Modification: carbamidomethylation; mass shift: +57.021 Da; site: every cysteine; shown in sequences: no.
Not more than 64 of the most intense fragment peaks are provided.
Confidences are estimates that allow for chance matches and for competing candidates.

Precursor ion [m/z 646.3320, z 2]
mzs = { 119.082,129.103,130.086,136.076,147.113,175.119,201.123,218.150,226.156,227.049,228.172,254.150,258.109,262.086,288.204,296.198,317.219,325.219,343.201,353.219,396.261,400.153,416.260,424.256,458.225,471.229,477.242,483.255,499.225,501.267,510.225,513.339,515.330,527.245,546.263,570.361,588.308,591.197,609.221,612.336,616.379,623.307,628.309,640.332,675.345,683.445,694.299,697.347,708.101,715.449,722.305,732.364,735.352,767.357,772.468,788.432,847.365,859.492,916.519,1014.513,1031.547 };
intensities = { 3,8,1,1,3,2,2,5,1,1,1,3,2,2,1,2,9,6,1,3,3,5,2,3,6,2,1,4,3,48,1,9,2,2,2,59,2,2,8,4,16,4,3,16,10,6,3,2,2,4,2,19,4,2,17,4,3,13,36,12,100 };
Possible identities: {"TCNGSGVTVQIR": "99%"}
Mods: only the fixed ones
Formula: C51H90N18O19S
Monoisotopic mass: 1290.6350 Da
Mass error: +11.1 ppm
Backbone bonds with an ion: 10 of 11
Source protein: Uncharacterized protein (PPAR00522_LOCUS21770, A0A7S0VLS2)
Residues: 184-195
Stretches of unproven order: T1-C2
Peak assignments:
y1: 175.119
y2: 288.204
y3: 416.260
y4: 515.330
y5: 616.379
y6: 715.449
y7: 772.468
y8: 859.492
y9: 916.519
b2: 262.086

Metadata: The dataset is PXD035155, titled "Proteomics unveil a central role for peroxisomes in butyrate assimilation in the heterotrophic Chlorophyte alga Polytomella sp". The sample material stems from Polytomella sp. SAG 198.80. The study asks which metabolic pathways let the non-photosynthetic green alga Polytomella sp. assimilate butyrate, a volatile fatty acid found in dark fermentation effluents. Cells were grown on acetate or butyrate at 1 gC/L, sampled in exponential phase and compared by label-free quantitative proteomics, with three biological replicates per carbon source. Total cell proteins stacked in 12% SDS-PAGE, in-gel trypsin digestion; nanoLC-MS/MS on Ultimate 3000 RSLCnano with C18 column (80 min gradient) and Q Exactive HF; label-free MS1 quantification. Proteins were digested with trypsin. These spectra were measured on Q Exactive HF.